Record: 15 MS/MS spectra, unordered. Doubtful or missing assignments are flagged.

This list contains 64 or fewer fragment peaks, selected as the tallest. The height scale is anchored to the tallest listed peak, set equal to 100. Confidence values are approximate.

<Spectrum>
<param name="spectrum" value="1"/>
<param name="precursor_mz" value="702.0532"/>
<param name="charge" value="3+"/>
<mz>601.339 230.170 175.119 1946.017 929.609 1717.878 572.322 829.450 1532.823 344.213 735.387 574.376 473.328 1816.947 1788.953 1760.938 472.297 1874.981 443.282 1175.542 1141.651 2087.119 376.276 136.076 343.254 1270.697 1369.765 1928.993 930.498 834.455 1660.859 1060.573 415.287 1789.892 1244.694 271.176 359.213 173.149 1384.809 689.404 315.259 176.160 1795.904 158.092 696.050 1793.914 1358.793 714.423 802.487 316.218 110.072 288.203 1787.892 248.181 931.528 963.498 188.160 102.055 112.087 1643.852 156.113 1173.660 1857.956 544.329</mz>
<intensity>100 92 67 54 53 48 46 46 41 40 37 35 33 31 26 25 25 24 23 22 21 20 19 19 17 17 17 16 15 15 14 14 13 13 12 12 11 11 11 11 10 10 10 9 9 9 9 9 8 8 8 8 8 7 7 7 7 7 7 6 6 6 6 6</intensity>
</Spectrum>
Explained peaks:
175.12	y1 +R
288.20	y2 +L
929.61	y6
1141.65	y8 +D(-18.01)D
1270.70	y9 +E
1369.77	y10 +V
1760.94	y13 +VEY
344.21	b1 +(+229.16)-N
443.28	b2 +V
572.32	b3 +E
735.39	b4 +Y
834.46	b5 +V
963.50	b6 +E
1175.54	b8 +D(-18.01)D
1660.86	b10 +K(+229.16)Q
1717.88	b11 +G
1816.95	b12 +V
158.09	y1-NH3
271.18	y2-NH3
316.22	a1
415.29	a2
544.33	a3
1788.95	a12
696.05	p-H2O^3
102.06	immonium E
112.09	immonium R-NH3
136.08	immonium Y
230.17	cleaved tag
Possible peptides: {"(+229.16)-NVEYVED(-18.01)DK(+229.16)QGVLR": "toss-up", "(+229.16)-NVEYVEDD(-18.01)K(+229.16)QGVLR": "toss-up"}

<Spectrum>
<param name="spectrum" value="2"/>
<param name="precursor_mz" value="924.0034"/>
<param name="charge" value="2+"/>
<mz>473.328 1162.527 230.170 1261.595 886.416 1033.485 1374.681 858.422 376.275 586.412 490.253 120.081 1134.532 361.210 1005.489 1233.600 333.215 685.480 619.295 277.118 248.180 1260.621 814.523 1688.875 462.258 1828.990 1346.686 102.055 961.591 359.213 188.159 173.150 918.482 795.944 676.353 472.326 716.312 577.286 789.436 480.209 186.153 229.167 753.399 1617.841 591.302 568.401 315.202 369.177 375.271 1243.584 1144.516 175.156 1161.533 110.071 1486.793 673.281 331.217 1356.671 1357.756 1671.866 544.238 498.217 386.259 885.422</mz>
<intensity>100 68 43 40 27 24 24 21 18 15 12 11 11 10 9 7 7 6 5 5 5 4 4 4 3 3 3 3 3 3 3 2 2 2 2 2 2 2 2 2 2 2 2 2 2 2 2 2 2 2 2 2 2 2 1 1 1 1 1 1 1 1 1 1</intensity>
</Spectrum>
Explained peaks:
376.28	y1 +K(+229.16)
473.33	y2 +P
586.41	y3 +L
685.48	y4 +V
814.52	y5 +E
961.59	y6 +F
1357.76	y10
1486.79	y11 +E
361.21	b1 +(+229.16)-M
490.25	b2 +E
619.30	b3 +E
716.31	b4 +D(-18.01)
886.42	b6 +GL
1033.49	b7 +F
1162.53	b8 +E
1261.60	b9 +V
1374.68	b10 +L
568.40	y3-H2O
1144.52	b8-H2O
1243.58	b9-H2O
1356.67	b10-H2O
333.22	a1
462.26	a2
591.30	a3
858.42	a6
1005.49	a7
1134.53	a8
1233.60	a9
1346.69	a10
277.12	internal FE
102.06	immonium E
120.08	immonium F
230.17	cleaved tag
Possible peptides: {"(+229.16)-MEED(-18.01)GLFEVLPK(+229.16)": "very likely"}
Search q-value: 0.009

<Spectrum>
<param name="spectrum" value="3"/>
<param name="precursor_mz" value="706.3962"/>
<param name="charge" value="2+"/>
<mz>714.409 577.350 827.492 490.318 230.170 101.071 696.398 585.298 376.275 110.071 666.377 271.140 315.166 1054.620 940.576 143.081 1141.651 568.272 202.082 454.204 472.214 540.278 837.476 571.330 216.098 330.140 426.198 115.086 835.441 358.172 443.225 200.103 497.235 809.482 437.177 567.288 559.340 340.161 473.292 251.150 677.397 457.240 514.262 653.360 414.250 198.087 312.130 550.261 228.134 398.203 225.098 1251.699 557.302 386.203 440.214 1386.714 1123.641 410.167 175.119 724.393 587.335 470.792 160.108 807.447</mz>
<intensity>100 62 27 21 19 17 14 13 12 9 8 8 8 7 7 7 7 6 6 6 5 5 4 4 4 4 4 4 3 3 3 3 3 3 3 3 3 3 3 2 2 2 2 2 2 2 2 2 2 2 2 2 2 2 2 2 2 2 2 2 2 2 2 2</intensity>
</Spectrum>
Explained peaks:
376.28	y1 +K(+229.16)
490.32	y2 +N
577.35	y3 +S
714.41	y4 +H
827.49	y5 +I
414.25	y5^2
940.58	y6 +L
470.79	y6^2
1054.62	y7 +N
1141.65	y8 +S
571.33	y8^2
143.08	b2 +AA
271.14	b3 +Q
358.17	b4 +S
472.21	b5 +N
585.30	b6 +L
835.44	b8 +IH
473.29	y2-NH3
559.34	y3-H2O
696.40	y4-H2O
809.48	y5-H2O
1123.64	y8-H2O
1251.70	y9-H2O
340.16	b4-H2O
454.20	b5-H2O
567.29	b6-H2O
568.27	b6-NH3
115.09	a2
557.30	a6
807.45	a8
198.09	internal QS-H2O
200.10	internal AQ
202.08	internal SN
216.10	internal QS
225.10	internal HS
228.13	internal NL
251.15	internal IH
312.13	internal QSN-H2O
315.17	internal SNL
330.14	internal QSN
443.23	internal QSNL
101.07	immonium Q
110.07	immonium H
230.17	cleaved tag
Possible peptides: {"AAQSNLIHSNK(+229.16)": "near certain"}
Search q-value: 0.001

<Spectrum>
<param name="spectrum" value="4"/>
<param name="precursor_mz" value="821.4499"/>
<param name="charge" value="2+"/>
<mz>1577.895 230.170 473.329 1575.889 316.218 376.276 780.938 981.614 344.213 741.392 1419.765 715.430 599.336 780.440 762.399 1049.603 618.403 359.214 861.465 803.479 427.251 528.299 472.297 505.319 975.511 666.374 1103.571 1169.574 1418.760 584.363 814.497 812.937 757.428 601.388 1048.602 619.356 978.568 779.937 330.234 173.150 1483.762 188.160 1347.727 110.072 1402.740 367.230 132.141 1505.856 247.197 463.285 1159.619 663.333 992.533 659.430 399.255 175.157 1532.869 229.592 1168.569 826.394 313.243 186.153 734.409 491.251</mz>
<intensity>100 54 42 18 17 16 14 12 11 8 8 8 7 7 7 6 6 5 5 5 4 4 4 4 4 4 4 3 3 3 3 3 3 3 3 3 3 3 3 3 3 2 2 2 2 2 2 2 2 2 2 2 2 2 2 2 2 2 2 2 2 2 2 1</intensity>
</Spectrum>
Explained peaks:
376.28	y1 +K(+229.16)
473.33	y2 +P
601.39	y3 +Q
715.43	y4 +N
814.50	y5 +V
1048.60	y7 +AY
344.21	b1 +(+229.16)-N
491.25	b2 +M(+15.99)
663.33	b4 +TA
826.39	b5 +Y
584.36	y3-NH3
427.25	b2-CH4SO
528.30	b3-CH4SO
599.34	b4-CH4SO
762.40	b5-CH4SO
861.47	b6-CH4SO
975.51	b7-CH4SO
1103.57	b8-CH4SO
316.22	a1
230.17	cleaved tag
1049.60	y7 M+1
Possible peptides: {"(+229.16)-NM(+15.99)TAYVNQPK(+229.16) as its M+2 isotope": "near certain"}

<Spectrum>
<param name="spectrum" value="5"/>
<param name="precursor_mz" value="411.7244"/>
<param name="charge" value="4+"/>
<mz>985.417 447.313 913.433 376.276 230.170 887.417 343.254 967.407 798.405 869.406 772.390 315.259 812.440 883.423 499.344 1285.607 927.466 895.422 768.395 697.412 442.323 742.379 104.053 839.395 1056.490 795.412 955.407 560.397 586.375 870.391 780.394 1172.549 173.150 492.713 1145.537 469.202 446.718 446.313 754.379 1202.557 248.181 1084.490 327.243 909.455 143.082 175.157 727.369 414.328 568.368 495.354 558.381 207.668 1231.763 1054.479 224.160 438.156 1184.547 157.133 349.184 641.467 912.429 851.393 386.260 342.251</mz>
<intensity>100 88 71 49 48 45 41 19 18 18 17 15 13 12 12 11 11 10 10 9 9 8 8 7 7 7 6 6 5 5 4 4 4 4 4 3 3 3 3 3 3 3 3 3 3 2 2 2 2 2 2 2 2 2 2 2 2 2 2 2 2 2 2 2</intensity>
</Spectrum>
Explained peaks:
376.28	y1 +K(+229.16)
447.31	y2 +A
224.16	y2^2
560.40	y3 +I
812.44	y5 +D(+37.95)V
927.47	y6 +D
1145.54	y8 +SM
1202.56	y9 +G
343.25	b1 +(+229.16)-L
442.32	b2 +V
499.34	b3 +G
586.38	b4 +S
985.42	b7 +MDD(+37.95)
1084.49	b8 +V
795.41	y5-NH3
909.46	y6-H2O
1184.55	y9-H2O
568.37	b4-H2O
967.41	b7-H2O
315.26	a1
414.33	a2
558.38	a4
1056.49	a8
104.05	immonium M
230.17	cleaved tag
Possible peptides: {"(+229.16)-LVGSMDDVIAK(+229.16) with a calcium ion in place of two protons (+37.947 Da) (unlocalised)": "very likely"}

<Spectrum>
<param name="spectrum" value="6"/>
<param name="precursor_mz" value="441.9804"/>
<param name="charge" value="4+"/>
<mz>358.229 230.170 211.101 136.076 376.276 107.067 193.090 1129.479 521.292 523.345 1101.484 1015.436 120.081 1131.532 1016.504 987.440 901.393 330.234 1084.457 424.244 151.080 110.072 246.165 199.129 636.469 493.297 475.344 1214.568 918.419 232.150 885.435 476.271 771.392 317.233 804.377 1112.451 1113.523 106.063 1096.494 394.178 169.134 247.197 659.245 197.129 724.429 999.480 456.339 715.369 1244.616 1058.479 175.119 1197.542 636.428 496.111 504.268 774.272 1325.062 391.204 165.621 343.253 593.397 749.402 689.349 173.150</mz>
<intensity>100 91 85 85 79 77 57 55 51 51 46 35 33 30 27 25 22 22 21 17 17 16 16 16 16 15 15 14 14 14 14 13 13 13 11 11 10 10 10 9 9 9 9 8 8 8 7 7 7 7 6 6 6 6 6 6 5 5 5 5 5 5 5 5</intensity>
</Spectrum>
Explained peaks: -
Possible peptides: unknown

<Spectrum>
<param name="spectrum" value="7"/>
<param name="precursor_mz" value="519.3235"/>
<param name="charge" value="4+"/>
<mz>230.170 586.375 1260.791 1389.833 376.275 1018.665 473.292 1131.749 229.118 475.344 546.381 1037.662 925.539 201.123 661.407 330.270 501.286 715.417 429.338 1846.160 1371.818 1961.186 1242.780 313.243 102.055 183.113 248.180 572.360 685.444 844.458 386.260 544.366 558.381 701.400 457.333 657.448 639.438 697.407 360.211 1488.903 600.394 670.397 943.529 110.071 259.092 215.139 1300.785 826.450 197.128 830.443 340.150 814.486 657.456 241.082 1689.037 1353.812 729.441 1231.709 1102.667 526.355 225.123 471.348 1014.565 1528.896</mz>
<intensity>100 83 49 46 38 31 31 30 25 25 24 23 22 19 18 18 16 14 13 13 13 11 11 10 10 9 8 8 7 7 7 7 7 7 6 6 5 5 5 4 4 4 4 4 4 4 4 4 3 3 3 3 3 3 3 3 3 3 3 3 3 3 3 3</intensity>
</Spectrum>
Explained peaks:
376.28	y1 +K(+229.16)
475.34	y2 +V
546.38	y3 +A
661.41	y4 +D
1018.67	y5 +K(+229.16)
1131.75	y6 +L
1260.79	y7 +E
1389.83	y8 +E
1488.90	y9 +V
1846.16	y10 +K(+229.16)
1961.19	y11 +D
229.12	b2 +LD
586.38	b3 +K(+229.16)
685.44	b4 +V
814.49	b5 +E
943.53	b6 +E
1528.90	b9 +LK(+229.16)D
457.33	y2-H2O
1242.78	y7-H2O
1371.82	y8-H2O
201.12	a2
558.38	a3
657.45	a4
241.08	internal EE-H2O
259.09	internal EE
471.35	internal LK(+229.16)
473.29	internal DK(+229.16)
572.36	internal DK(+229.16)V
600.39	internal ELK(+229.16)
701.40	internal DK(+229.16)VE
715.42	internal K(+229.16)VEE
102.06	immonium E
230.17	cleaved tag
Possible peptides: {"LDK(+229.16)VEELK(+229.16)DAVK(+229.16)": "near certain"}
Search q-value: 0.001

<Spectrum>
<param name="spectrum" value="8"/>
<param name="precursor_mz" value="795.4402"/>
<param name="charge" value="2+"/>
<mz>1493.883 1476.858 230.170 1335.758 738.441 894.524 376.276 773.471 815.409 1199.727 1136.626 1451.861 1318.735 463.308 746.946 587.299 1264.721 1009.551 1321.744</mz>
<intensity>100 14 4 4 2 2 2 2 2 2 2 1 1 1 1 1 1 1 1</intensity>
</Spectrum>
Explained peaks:
376.28	y1 +K(+229.16)
773.47	y5
587.30	b3 +(+229.16)-NQD
815.41	b5 +LD
230.17	cleaved tag
Possible peptides: {"(+229.16)-NQDLDPSNVK(+229.16) as its M+2 isotope": "toss-up"}

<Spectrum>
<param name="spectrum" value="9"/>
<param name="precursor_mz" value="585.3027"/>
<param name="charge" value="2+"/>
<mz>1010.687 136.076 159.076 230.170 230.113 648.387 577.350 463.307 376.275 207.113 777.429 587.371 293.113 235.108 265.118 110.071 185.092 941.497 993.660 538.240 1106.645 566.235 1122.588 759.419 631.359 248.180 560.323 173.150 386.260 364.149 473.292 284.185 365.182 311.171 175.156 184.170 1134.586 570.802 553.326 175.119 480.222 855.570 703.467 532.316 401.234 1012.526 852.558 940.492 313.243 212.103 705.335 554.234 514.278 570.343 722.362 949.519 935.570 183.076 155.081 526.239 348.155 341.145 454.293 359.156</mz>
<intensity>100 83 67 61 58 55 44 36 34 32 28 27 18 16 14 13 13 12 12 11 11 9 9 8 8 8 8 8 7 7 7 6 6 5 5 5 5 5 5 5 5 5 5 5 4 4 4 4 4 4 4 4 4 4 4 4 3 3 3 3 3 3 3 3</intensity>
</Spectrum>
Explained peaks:
376.28	y1 +K(+229.16)
463.31	y2 +S
577.35	y3 +N
648.39	y4 +A
777.43	y5 +E
940.49	y6 +Y
159.08	b2 +SA
230.11	b3 +A
560.32	y3-NH3
631.36	y4-NH3
759.42	y5-H2O
212.10	b3-H2O
207.11	internal AY-CO
235.11	internal AY
265.12	internal YE-CO
293.11	internal YE
364.15	internal AYE
136.08	immonium Y
230.17	cleaved tag
Possible peptides: {"SAAYEANSK(+229.16)": "near certain"}
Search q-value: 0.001

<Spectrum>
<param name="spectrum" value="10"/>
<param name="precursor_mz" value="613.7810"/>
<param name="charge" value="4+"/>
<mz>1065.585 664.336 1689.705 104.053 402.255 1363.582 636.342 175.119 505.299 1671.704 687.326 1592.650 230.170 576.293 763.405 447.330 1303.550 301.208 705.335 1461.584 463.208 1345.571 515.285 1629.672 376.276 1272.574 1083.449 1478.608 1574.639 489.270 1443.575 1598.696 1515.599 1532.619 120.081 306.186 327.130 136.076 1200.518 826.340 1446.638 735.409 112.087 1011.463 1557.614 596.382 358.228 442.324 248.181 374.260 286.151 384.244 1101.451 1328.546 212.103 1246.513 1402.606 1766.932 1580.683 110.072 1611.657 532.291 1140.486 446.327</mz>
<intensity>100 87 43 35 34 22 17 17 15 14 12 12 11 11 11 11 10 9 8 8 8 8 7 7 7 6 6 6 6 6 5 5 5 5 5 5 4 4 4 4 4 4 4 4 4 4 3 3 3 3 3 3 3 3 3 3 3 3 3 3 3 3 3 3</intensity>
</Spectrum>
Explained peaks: -
Possible peptides: no peptide assigned

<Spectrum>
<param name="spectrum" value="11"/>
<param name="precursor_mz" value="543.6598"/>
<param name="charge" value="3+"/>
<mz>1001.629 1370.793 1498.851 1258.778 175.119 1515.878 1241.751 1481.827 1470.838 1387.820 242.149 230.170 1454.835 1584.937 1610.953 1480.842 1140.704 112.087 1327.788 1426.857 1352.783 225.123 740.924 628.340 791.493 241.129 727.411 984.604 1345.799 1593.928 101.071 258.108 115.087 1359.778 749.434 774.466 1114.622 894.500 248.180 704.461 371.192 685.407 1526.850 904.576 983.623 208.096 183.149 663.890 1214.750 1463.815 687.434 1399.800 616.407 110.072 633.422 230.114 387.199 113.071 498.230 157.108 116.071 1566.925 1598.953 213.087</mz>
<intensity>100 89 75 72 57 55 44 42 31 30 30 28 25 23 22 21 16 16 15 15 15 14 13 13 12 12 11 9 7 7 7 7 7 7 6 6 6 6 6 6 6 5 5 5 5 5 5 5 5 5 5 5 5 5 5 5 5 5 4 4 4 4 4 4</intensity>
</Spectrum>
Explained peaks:
175.12	y1 +R
633.42	y3 +TK(+229.16)
704.46	y4 +A
791.49	y5 +S
904.58	y6 +L
1001.63	y7 +P
1258.78	y9 +TR
1387.82	y10 +E
1515.88	y11 +Q
242.15	b2 +IQ
371.19	b3 +E
628.34	b5 +TR
157.11	y1-H2O
687.43	y4-NH3
774.47	y5-NH3
983.62	y7-H2O
984.60	y7-NH3
1140.70	y8-NH3
1241.75	y9-NH3
1370.79	y10-NH3
685.41	y10-H2O^2
1498.85	y11-NH3
749.43	y11-H2O^2
225.12	b2-NH3
230.11	internal QE-CO
258.11	internal QE
387.20	internal ETR
101.07	immonium Q
112.09	immonium R-NH3
230.17	cleaved tag
Possible peptides: {"IQETRPLSATK(+229.16)R": "near certain"}
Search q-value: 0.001

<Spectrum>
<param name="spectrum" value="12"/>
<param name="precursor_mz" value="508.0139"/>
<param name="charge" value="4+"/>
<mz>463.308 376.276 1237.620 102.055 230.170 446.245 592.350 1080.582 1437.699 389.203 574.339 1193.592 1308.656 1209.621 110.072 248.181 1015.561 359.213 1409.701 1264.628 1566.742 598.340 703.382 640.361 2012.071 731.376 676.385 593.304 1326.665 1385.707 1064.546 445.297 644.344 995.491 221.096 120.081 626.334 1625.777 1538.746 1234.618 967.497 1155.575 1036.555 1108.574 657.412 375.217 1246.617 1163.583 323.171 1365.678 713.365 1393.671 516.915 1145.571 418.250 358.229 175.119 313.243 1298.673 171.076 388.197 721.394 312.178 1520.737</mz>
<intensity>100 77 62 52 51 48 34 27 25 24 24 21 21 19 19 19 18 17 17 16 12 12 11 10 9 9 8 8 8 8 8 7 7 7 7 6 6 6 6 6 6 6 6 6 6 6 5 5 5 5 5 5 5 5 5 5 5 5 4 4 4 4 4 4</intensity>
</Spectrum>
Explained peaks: -
Possible peptides: unidentified

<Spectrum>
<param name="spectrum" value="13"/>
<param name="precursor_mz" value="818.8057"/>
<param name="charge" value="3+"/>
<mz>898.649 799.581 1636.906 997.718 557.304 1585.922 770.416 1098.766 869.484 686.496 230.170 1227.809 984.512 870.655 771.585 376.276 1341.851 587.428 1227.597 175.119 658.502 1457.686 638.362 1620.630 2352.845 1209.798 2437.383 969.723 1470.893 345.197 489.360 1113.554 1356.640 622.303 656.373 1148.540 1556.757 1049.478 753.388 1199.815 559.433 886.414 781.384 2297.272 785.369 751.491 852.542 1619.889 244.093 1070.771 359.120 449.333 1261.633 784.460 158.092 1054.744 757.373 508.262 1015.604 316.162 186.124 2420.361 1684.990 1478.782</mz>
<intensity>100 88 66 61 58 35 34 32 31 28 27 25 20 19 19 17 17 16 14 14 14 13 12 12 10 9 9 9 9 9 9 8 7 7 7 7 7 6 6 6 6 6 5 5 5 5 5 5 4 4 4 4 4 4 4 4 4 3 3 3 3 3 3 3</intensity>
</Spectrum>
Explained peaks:
175.12	y1 +R
557.30	y5
656.37	y6 +V
770.42	y7 +N
869.48	y8 +V
984.51	y9 +D
1113.55	y10 +E
1227.60	y11 +N
1356.64	y12 +E
1457.69	y13 +T
1556.76	y14 +V
587.43	b1 +(+229.16)-K(+229.16)
686.50	b2 +V
799.58	b3 +L
898.65	b4 +V
997.72	b5 +V
1098.77	b6 +T
1227.81	b7 +E
1341.85	b8 +N
1470.89	b9 +E
1585.92	b10 +D
1684.99	b11 +V
158.09	y1-NH3
316.16	y3-NH3
638.36	y6-H2O
753.39	y7-NH3
1209.80	b7-H2O
784.46	b10-H2O^2
559.43	a1
658.50	a2
771.59	a3
870.66	a4
969.72	a5
1070.77	a6
1199.82	a7
244.09	internal EN
359.12	internal NED
230.17	cleaved tag
Possible peptides: {"(+229.16)-K(+229.16)VLVVTENEDVNVE(-18.01)LSAR": "very likely"}

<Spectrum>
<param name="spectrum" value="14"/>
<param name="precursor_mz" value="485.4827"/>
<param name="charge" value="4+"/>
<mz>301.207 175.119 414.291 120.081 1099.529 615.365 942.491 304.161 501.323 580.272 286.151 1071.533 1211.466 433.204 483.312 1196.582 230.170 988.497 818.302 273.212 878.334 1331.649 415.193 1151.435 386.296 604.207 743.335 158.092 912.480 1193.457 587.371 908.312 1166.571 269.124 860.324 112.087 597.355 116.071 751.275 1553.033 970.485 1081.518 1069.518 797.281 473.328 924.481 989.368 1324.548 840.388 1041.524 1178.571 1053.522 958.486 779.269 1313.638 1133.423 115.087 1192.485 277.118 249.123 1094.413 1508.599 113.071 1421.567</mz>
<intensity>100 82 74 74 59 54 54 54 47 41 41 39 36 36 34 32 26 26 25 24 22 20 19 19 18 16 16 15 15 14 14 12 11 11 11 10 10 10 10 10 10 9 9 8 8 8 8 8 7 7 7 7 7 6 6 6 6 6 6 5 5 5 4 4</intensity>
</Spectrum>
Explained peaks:
175.12	y1 +R
304.16	y2 +E
433.20	y3 +E
580.27	y4 +F
743.34	y5 +Y
840.39	y6 +P
1211.47	y9 +GFE(+37.95)
1324.55	y10 +L
301.21	b1 +(+229.16)-A
414.29	b2 +L
501.32	b3 +S
615.37	b4 +N
1099.53	b8
1196.58	b9 +P
158.09	y1-NH3
286.15	y2-H2O
415.19	y3-H2O
989.37	y7-H2O
1193.46	y9-H2O
1421.57	y11-NH3
1508.60	y12-NH3
483.31	b3-H2O
597.36	b4-H2O
1081.52	b8-H2O
1178.57	b9-H2O
273.21	a1
386.30	a2
473.33	a3
587.37	a4
1071.53	a8
249.12	internal FE-CO
277.12	internal FE
112.09	immonium R-NH3
120.08	immonium F
230.17	cleaved tag
Possible peptides: {"(+229.16)-ALSNLGFEPYFEER + a calcium ion in place of two protons (+37.947 Da) (site open)": "very likely"}

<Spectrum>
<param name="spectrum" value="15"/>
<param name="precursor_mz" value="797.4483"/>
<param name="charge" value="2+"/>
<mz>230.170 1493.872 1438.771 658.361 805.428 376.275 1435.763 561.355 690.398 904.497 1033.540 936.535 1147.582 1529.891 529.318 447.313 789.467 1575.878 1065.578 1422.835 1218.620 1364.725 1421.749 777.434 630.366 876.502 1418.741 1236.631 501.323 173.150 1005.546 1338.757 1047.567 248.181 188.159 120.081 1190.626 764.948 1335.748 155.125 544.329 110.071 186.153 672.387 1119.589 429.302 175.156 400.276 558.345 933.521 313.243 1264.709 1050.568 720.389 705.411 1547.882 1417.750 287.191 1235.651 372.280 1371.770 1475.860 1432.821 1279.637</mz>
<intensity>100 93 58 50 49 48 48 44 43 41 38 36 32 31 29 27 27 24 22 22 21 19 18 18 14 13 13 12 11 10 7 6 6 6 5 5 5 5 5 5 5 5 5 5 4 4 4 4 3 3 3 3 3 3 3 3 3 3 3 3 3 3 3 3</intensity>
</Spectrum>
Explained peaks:
376.28	y1 +K(+229.16)
447.31	y2 +A
561.36	y3 +N
690.40	y4 +E
789.47	y5 +V
936.54	y6 +F
1065.58	y7 +E
529.32	b2 +(+229.16)-AK(+100.02)
658.36	b3 +E
805.43	b4 +F
904.50	b5 +V
1033.54	b6 +E
1147.58	b7 +N
1218.62	b8 +A
429.30	y2-H2O
544.33	y3-NH3
672.39	y4-H2O
1047.57	y7-H2O
501.32	a2
630.37	a3
777.43	a4
876.50	a5
1005.55	a6
1119.59	a7
1190.63	a8
120.08	immonium F
230.17	cleaved tag
Possible peptides: {"(+229.16)-AK(+100.02)EFVENAK(+229.16)": "very likely"}
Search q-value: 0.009

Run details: Sampled organism(s): Staphylococcus aureus. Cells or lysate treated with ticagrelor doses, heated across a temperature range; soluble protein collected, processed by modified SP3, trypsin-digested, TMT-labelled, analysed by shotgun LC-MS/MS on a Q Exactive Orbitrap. Proteins were proteolysed with trypsin. The measurements were made on Q Exactive.